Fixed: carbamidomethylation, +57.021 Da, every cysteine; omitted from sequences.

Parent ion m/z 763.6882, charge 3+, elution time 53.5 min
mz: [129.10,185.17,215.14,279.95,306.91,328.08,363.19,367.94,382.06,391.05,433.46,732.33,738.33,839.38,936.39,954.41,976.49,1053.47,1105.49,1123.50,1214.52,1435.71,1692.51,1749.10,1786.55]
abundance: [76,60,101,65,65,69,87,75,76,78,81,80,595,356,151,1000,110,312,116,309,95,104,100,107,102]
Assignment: LTGMQNSLMM[Oxidation]LVDTPDYSEK - possible; LTGMQNSLM[Oxidation]MLVDTPDYSEK - unlikely; LTGM[Oxidation]QNSLMMLVDTPDYSEK - unlikely
Too few site-determining ions to place the modification firmly.
Taxon: Homo sapiens | Precursor neutral mass: 2288.043 Da
Fragment assignments (first sequence): 954.41 [y8], 738.33 [y6], 839.38 [y7], 1053.47 [y9], 1123.50 [b10], 936.39 [y8-H2O], 1105.49 [b10-H2O], 215.14 [b2], 363.19 [y3], 732.33 [b7], 129.10 [y1-H2O]

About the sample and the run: Sample organism: Homo sapiens. The sample was digested using trypsin. Fragmentation method: HCD.